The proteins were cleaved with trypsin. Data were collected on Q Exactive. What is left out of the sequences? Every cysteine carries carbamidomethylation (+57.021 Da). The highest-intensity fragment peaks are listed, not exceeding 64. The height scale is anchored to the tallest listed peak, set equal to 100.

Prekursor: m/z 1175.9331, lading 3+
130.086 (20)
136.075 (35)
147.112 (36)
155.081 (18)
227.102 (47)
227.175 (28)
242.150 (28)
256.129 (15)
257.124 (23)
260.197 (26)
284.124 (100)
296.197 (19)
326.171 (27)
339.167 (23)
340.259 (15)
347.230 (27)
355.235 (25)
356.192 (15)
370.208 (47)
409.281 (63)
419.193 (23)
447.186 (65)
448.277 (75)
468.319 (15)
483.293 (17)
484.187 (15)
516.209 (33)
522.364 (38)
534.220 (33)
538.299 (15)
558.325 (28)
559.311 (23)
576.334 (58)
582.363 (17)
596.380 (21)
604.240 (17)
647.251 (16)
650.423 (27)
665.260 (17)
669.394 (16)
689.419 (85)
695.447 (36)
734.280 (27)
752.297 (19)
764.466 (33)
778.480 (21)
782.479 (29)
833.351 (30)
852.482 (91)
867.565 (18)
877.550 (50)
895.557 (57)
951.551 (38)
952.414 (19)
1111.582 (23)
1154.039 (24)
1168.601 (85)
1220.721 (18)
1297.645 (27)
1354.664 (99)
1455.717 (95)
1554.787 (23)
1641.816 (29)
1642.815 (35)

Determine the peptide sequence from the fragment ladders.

For precursor m/z 1175.9331 and charge 3+: neutral mass 3524.777 Da.

y series, read from the C-terminus, starting from water plus a proton (19.018):
y1 147.112: +128.094 = K
y2 260.197: +113.085 = L/I
y3 347.230: +87.033 = S
y4 448.277: +101.047 = T
y5 576.334: +128.057 = Q
y6 689.419: +113.085 = L/I
y7 852.482: +163.063 = Y
y8 951.551: +99.069 = V
y9 1111.582: +160.031 = C(+57.02)
y10 1168.601: +57.019 = G
y11 1297.645: +129.044 = E
y12 1354.664: +57.019 = G
y13 1455.717: +101.053 = T
y14 1554.787: +99.070 = V
y15 1641.816: +87.029 = S
Last y ion to MH+: 1883.97 = unidentified residues

b fragments, read from the N-terminus, starting with one proton (1.007):
b2 227.175: +226.168 = perhaps L/I + L/I
b3 340.259: +113.084 = L/I
b4 468.319: +128.060 = Q
b5 596.380: +128.061 = Q
b6 695.447: +99.067 = V
b7 782.479: +87.032 = S
b8 895.557: +113.078 = L/I
b ion 1220.721: +325.164 = unidentified residues

Joining the ladders at b 1220.721 and y 1641.816: 664.26 = unidentified residues

Result: [226.168 Da]LQQVSL[325.164 Da][664.26 Da]SVTGEGCVYLQTSLK, incomplete where a mass is shown. I and L are not distinguished.

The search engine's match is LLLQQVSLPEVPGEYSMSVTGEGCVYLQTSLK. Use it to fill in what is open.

The gap of 226.168 is LL, calculated 226.168.
The gap of 325.164 is PEV, calculated 325.164.
The gap of 664.26 is PGEYSM, calculated 664.253.
Whole peptide: calculated 3524.778 Da, measured 3524.777.

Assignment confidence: 99%
Fragment annotation: 284.12 internal PGE; 1354.66 y12; 1455.72 y13; 852.48 y7; 689.42 y6; 1168.60 y10; 448.28 y4; 447.19 internal PGEY; 576.33 y5; 895.56 b8; 877.55 b8-H2O; 370.21 internal LQQ; 227.10 internal PE; 951.55 y8; 147.11 y1; 695.45 b6; 1642.82 y15 M+1; 136.08 imm(Y); 764.47 b7-H2O; 534.22 internal PGEYS; 782.48 b7; 1641.82 y15; 227.18 b2; 558.33 y5-H2O; 242.15 internal LQ; 1297.65 y11; 347.23 y3; 326.17 internal PEV; 260.20 y2; 355.24 internal LLQ; 559.31 y5-NH3; 1554.79 y14; 419.19 internal MSVT; 1111.58 y9; 257.12 internal QQ; 596.38 b5; 130.09 y1-NH3; 867.57 a8; 1220.72 b11; 155.08 internal PG; 483.29 internal LLQQ; 665.26 internal PGEYSM; 468.32 b4; 340.26 b3; 356.19 internal QQV